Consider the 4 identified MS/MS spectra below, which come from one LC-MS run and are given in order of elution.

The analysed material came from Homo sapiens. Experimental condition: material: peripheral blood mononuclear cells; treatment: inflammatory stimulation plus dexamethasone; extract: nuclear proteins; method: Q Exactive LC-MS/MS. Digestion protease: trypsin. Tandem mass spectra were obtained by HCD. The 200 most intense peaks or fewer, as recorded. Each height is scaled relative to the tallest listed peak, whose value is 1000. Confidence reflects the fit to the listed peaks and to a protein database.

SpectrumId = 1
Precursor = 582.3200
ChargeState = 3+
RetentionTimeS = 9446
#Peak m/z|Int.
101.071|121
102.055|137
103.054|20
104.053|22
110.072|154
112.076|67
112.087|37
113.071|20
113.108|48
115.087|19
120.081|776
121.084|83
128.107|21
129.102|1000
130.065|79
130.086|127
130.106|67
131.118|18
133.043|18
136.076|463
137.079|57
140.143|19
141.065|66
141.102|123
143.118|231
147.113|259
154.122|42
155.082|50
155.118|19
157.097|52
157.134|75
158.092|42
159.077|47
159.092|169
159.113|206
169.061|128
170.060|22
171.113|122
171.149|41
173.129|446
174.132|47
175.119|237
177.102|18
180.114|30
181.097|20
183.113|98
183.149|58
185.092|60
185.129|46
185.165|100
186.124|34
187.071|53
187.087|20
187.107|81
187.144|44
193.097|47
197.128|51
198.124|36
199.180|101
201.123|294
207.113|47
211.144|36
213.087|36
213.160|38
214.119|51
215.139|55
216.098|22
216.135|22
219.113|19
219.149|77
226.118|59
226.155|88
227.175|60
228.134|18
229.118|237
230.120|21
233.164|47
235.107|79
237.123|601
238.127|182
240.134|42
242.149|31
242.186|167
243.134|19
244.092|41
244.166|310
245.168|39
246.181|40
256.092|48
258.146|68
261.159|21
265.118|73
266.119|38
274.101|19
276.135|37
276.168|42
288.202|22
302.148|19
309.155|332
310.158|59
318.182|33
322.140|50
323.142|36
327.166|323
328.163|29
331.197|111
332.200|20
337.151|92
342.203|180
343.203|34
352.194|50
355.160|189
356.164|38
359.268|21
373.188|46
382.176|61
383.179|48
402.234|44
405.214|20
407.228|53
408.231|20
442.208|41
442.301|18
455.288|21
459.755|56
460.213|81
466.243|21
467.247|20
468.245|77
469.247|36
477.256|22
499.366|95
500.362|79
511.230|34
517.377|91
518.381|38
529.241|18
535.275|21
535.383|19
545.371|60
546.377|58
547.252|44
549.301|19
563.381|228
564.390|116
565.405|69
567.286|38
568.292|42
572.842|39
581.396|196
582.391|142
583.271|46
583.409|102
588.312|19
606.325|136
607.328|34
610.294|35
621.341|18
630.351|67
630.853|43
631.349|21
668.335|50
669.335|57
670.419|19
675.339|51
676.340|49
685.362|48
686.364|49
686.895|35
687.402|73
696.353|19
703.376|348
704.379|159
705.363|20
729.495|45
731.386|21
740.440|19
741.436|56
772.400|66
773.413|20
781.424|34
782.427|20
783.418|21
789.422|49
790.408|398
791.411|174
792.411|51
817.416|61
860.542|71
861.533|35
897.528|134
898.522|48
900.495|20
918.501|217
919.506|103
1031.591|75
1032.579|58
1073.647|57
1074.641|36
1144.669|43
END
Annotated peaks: 147.113 y1 +K; 244.166 y2 +P; 331.197 y3 +S; 402.234 y4 +A; 549.301 y5 +F; 606.325 y6 +G; 703.376 y7 +P; 352.194 y7++; 790.408 y8 +S; 918.501 y9 +K; 459.755 y9++; 1031.591 y10 +L; 1144.669 y11 +I; 572.842 y11++; 630.351 y12++ +D; 686.895 y13++ +L; 187.071 b2 +EG; 274.101 b3 +S; 129.102 y1-H2O; 130.086 y1-NH3; 226.155 y2-H2O; 157.097 y3-H2O++; 588.312 y6-H2O; 685.362 y7-H2O; 772.400 y8-H2O; 900.495 y9-H2O; 169.061 b2-H2O; 256.092 b3-H2O; 355.160 b4-H2O; 468.245 b5-H2O; 696.353 b7-H2O; 102.055 a1; 159.077 a2; 276.135 internal GFA; 302.148 internal PGF; 342.203 internal LDI; 373.188 internal PGFA; 442.301 internal ILKS; 455.288 internal LDIL; 120.081 imm F; 121.084 imm F iso1; 130.106 y1-H2O iso1; 245.168 y2 iso1; 332.200 y3 iso1; 343.203 internal LDI iso1; 356.164 b4-H2O iso1; 469.247 b5-H2O iso1; 607.328 y6 iso1; 630.853 y12++ iso1; 631.349 y12++ iso2; 704.379 y7 iso1; 791.411 y8 iso1; 792.411 y8 iso2; 919.506 y9 iso1
Candidate: EGSVLDILKSPGFASPK 99%
Theoretical neutral mass: 1743.9407 Da; Source protein: Nuclear pore complex protein Nup153 (NUP153, P49790)

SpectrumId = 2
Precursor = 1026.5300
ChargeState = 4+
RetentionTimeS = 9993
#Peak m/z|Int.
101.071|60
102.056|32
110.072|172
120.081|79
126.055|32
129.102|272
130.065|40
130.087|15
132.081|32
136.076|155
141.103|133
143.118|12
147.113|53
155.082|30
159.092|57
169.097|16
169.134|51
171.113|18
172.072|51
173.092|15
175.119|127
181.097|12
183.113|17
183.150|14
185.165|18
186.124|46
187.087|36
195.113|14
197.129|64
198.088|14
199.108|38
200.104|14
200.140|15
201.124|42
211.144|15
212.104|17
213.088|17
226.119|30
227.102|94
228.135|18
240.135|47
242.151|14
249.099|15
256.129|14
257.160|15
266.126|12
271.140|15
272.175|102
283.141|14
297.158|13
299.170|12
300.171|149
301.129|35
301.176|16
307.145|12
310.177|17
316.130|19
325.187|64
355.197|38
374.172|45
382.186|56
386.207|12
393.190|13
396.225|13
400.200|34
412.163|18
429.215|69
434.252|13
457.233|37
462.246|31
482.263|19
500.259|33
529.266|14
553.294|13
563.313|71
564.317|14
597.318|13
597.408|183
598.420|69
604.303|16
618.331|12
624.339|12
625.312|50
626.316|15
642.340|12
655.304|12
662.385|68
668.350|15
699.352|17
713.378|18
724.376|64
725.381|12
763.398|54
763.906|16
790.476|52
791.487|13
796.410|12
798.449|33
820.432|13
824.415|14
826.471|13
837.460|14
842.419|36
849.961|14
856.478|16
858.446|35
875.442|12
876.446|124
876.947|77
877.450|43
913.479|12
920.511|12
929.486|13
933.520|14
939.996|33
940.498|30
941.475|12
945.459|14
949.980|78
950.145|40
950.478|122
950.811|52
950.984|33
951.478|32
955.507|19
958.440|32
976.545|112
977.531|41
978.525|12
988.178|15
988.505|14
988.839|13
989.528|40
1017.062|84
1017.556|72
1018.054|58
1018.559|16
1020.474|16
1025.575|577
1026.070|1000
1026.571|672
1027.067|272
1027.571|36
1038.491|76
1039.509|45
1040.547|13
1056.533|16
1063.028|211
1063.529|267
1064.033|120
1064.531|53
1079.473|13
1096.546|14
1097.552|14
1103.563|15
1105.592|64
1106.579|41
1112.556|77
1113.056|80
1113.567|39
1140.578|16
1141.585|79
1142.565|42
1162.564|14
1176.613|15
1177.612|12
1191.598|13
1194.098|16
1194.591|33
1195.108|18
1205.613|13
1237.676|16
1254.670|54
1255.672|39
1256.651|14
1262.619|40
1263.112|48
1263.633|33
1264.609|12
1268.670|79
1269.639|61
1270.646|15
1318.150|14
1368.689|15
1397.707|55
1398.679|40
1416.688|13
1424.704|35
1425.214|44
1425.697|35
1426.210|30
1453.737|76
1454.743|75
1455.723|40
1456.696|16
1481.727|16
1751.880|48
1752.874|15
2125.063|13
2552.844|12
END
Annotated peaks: 175.119 y1 +R; 563.313 y5; 662.385 y6 +V; 790.476 y7 +K; 976.545 y9 +GE; 1105.592 y10 +E; 553.294 y10++; 1268.670 y11 +Y; 1397.707 y12 +E; 699.352 y12++; 763.398 y13++ +K; 1751.880 y15 +PE; 876.446 y15++; 949.980 y16++ +F; 2125.063 y18 +PE; 1063.028 y18++; 1112.556 y19++ +V; 1194.098 y20++ +Y; 796.410 y20+++; 1262.619 y21++ +H; 1424.704 y24++ +PVQ; 950.145 y24+++; 300.171 b2 +LW; 429.215 b3 +E; 500.259 b4 +A; 798.449 b7 +GKL; 913.479 b8 +D; 1141.585 b10 +LD; 1254.670 b11 +I; 858.446 b15++; 939.996 b16++ +Y; 989.528 b17++ +V; 941.475 y16-NH3++; 1103.563 y19-H2O++; 1318.150 y22-NH3++; 668.350 b6-NH3; 849.961 b15-NH3++; 272.175 a2; 169.134 internal PV-CO; 183.113 internal VT-H2O; 183.150 internal IP-CO; 186.124 internal GK; 197.129 internal PV; 199.108 internal PE-CO; 200.140 internal VQ-CO; 201.124 internal VT; 211.144 internal IP; 227.102 internal PE; 228.135 internal VQ; 257.160 internal AGK; 266.126 internal QH; 301.129 internal HY; 316.130 internal WE; 325.187 internal PVQ; 355.197 internal PEK; 374.172 internal PEF; 400.200 internal HYV; 457.233 internal LDLD; 462.246 internal PVQH; 625.312 internal PVQHY; 724.376 internal PVQHYV; 101.071 imm Q; 102.056 imm E; 110.072 imm H; 120.081 imm F; 136.076 imm Y; 159.092 imm W; 301.176 b2 iso1; 564.317 y5 iso1; 626.316 internal PVQHY iso1; 725.381 internal PVQHYV iso1; 763.906 y13++ iso1; 876.947 y15++ iso1; 877.450 y15++ iso2; 940.498 b16++ iso1; 950.478 y24+++ iso1; 950.811 y24+++ iso2; 1063.529 y18++ iso1; 1064.033 y18++ iso2; 1064.531 y18++ iso3; 1113.056 y19++ iso1; 1113.567 y19++ iso2; 1194.591 y20++ iso1; 1255.672 b11 iso1; 1263.112 y21++ iso1; 1425.214 y24++ iso1; 1752.874 y15 iso1
Candidate: LWEAGKLDLDIPVQHYVPEFPEKEYEGEKVSVTTR isolated at M+1 90%
Theoretical neutral mass: 4101.0735 Da; Source protein: Serine beta-lactamase-like protein LACTB, mitochondrial (LACTB, P83111)

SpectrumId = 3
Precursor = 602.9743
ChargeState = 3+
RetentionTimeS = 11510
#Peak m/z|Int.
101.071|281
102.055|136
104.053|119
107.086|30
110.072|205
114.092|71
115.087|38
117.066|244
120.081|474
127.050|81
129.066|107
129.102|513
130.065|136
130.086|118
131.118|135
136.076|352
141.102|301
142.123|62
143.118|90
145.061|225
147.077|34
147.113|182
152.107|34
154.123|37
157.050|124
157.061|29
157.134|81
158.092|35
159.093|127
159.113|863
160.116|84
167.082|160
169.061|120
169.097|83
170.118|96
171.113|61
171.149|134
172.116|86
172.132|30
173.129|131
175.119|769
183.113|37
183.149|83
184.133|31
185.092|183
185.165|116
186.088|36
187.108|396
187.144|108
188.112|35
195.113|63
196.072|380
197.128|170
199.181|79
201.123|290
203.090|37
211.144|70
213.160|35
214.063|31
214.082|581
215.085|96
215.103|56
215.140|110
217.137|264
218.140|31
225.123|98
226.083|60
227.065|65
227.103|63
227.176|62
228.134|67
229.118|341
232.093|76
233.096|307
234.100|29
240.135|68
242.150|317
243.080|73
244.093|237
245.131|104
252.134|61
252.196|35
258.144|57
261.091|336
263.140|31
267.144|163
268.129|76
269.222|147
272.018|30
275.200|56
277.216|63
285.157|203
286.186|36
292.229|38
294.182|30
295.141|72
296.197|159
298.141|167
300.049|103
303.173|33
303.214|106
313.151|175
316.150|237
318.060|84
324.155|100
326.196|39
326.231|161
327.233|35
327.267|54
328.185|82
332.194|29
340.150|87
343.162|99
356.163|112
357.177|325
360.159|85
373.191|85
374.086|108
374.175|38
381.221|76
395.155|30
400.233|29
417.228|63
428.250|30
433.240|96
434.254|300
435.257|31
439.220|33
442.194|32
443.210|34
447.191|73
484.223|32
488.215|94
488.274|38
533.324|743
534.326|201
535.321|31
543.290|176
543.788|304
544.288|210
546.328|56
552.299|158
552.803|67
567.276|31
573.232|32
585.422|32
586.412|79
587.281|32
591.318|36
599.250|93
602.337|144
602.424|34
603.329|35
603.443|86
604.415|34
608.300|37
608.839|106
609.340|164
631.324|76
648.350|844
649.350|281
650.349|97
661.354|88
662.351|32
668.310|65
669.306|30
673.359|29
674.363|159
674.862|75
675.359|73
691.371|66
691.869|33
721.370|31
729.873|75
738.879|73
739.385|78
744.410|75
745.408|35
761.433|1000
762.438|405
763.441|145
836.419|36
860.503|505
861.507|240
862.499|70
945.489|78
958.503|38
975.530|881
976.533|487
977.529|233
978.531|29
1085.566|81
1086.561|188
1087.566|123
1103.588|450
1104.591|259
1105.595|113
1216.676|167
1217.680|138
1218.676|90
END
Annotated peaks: 175.119 y1 +R; 303.214 y2 +K; 434.254 y3 +M; 533.324 y4 +V; 648.350 y5 +D; 761.433 y6 +I; 381.221 y6++; 860.503 y7 +V; 975.530 y8 +D; 1103.588 y9 +Q; 552.299 y9++; 1216.676 y10 +L; 608.839 y10++; 674.363 y11++ +M; 738.879 y12++ +E; 145.061 b2 +GS; 232.093 b3 +S; 158.092 y1-NH3; 286.186 y2-NH3; 417.228 y3-NH3; 631.324 y5-NH3; 744.410 y6-NH3; 958.503 y8-NH3; 1086.561 y9-NH3; 543.290 y9-H2O++; 543.788 y9-NH3++; 729.873 y12-H2O++; 127.050 b2-H2O; 214.082 b3-H2O; 313.151 b4-H2O; 442.194 b5-H2O; 573.232 b6-H2O; 117.066 a2; 159.113 internal SV-CO; 169.097 internal SV-H2O; 185.165 internal VI-CO; 187.108 internal SV; 201.123 internal VE-CO; 213.160 internal VI; 215.103 internal DV; 217.137 internal ML-CO; 229.118 internal VE; 233.096 internal EM-CO; 242.150 internal LQ; 243.080 internal EM-H2O; 244.093 internal QD; 245.131 internal ML; 261.091 internal EM; 298.141 internal SVE-H2O; 316.150 internal SVE; 328.185 internal DVI; 343.162 internal QDV; 356.163 internal EML-H2O; 357.177 internal LQD; 360.159 internal VEM; 373.191 internal MLQ; 374.175 internal EML; 447.191 internal SVEM; 488.215 internal MLQD; 101.071 imm Q; 102.055 imm E; 104.053 imm M; 160.116 internal SV-CO iso1; 188.112 internal SV iso1; 215.085 b3-H2O iso1; 218.140 internal ML-CO iso1; 234.100 internal EM-CO iso1; 435.257 y3 iso1; 534.326 y4 iso1; 544.288 y9-NH3++ iso1; 552.803 y9++ iso1; 649.350 y5 iso1; 650.349 y5 iso2; 674.862 y11++ iso1; 675.359 y11++ iso2; 739.385 y12++ iso1; 745.408 y6-NH3 iso1; 762.438 y6 iso1; 763.441 y6 iso2; 861.507 y7 iso1; 976.533 y8 iso1; 977.529 y8 iso2; 978.531 y8 iso3; 1087.566 y9-NH3 iso1; 1104.591 y9 iso1; 1105.595 y9 iso2; 1217.680 y10 iso1; 1218.676 y10 iso2
Candidate: GSSVEMLQDVIDVMKR 99%
Theoretical neutral mass: 1805.9016 Da; Source protein: E3 ubiquitin-protein ligase TRIM22 (TRIM22, Q8IYM9)

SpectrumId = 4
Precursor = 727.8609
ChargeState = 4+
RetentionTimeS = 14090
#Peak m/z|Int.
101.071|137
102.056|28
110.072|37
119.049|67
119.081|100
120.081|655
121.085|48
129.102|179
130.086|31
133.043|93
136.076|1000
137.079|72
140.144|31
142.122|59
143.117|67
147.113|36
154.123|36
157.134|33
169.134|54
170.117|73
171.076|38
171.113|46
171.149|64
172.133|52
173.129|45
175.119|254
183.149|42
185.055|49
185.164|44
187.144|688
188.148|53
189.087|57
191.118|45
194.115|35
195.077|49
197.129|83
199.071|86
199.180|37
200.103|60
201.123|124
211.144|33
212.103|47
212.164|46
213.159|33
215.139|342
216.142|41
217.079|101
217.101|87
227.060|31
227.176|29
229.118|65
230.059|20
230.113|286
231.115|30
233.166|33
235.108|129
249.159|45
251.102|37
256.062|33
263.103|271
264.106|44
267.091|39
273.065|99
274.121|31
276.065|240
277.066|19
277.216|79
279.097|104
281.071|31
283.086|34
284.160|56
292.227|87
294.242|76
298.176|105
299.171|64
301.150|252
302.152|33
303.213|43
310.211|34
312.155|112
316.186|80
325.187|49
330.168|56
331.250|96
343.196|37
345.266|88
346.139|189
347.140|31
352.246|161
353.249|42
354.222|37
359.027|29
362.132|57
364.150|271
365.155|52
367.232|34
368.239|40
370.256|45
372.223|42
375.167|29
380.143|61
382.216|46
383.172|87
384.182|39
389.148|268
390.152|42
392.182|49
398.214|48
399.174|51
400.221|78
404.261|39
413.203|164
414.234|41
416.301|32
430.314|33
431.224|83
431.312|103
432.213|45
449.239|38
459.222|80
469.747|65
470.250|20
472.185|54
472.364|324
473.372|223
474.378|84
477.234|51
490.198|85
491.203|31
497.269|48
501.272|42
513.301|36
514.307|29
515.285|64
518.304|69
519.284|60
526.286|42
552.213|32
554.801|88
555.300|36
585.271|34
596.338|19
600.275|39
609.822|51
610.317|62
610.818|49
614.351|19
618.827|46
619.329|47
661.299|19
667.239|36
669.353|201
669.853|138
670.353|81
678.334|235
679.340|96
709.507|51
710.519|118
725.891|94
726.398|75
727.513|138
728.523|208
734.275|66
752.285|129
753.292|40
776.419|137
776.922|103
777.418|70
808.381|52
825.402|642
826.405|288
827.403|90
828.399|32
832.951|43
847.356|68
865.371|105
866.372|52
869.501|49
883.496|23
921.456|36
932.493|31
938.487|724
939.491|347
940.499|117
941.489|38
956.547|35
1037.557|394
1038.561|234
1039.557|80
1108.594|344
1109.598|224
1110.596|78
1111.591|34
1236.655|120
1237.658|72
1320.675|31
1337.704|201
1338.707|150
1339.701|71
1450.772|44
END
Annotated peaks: 175.119 y1 +R; 303.213 y2 +K; 404.261 y3 +T; 518.304 y4 +N; 678.334 y5 +C[+57.0215]; 825.402 y6 +F; 413.203 y6++; 938.487 y7 +I; 469.747 y7++; 1037.557 y8 +V; 519.284 y8++; 1108.594 y9 +A; 554.801 y9++; 1236.655 y10 +Q; 618.827 y10++; 1337.704 y11 +T; 669.353 y11++; 1450.772 y12 +I; 725.891 y12++; 776.419 y13++ +T; 263.103 b2 +FD; 364.150 b3 +T; 477.234 b4 +L; 752.285 b6 +C[+57.0215]D; 865.371 b7 +L; 808.381 y6-NH3; 921.456 y7-NH3; 609.822 y10-H2O++; 610.317 y10-NH3++; 1320.675 y11-NH3; 932.493 y16-NH3++; 346.139 b3-H2O; 459.222 b4-H2O; 734.275 b6-H2O; 235.108 a2; 449.239 a4; 143.117 internal AV-CO; 171.113 internal AV; 185.164 internal VI-CO; 187.144 internal TL-CO; 197.129 internal TL-H2O; 200.103 internal QA; 201.123 internal DL-CO; 212.103 internal TQ-H2O; 213.159 internal VI; 215.139 internal TL; 229.118 internal DL; 230.113 internal TQ; 251.102 internal YD-CO; 274.121 internal LC[+57.0215]; 276.065 internal C[+57.0215]D; 279.097 internal YD; 298.176 internal TLT-H2O; 299.171 internal QAV; 301.150 internal TQA; 312.155 internal DTL-H2O; 316.186 internal TLT; 325.187 internal ITQ-H2O; 330.168 internal DTL; 343.196 internal ITQ; 362.132 internal YDT-H2O; 375.167 internal TLC[+57.0215]; 380.143 internal YDT; 389.148 internal LC[+57.0215]D; 392.182 internal DLY; 400.221 internal TQAV; 414.234 internal ITQA; 490.198 internal DTLC[+57.0215]; 552.213 internal C[+57.0215]DLY; 101.071 imm Q; 120.081 imm F; 133.043 imm C(cam); 136.076 imm Y; 121.085 imm F iso1; 137.079 imm Y iso1; 188.148 internal TL-CO iso1; 216.142 internal TL iso1; 231.115 internal TQ iso1; 264.106 b2 iso1; 277.066 internal C[+57.0215]D iso1; 302.152 internal TQA iso1; 347.140 b3-H2O iso1; 365.155 b3 iso1; 390.152 internal LC[+57.0215]D iso1; 470.250 y7++ iso1; 491.203 internal DTLC[+57.0215] iso1; 555.300 y9++ iso1; 610.818 y10-NH3++ iso1; 619.329 y10++ iso1; 669.853 y11++ iso1; 670.353 y11++ iso2; 679.340 y5 iso1; 726.398 y12++ iso1; 753.292 b6 iso1; 776.922 y13++ iso1; 777.418 y13++ iso2; 826.405 y6 iso1; 827.403 y6 iso2; 828.399 y6 iso3; 866.372 b7 iso1; 939.491 y7 iso1; 940.499 y7 iso2; 1038.561 y8 iso1; 1039.557 y8 iso2; 1109.598 y9 iso1; 1110.596 y9 iso2; 1111.591 y9 iso3; 1237.658 y10 iso1; 1338.707 y11 iso1; 1339.701 y11 iso2
Candidate: FDTLC[+57.0215]DLYDTLTITQAVIFC[+57.0215]NTKR 99%
Theoretical neutral mass: 2907.4147 Da; Source protein: Eukaryotic initiation factor 4A-III (EIF4A3, P38919)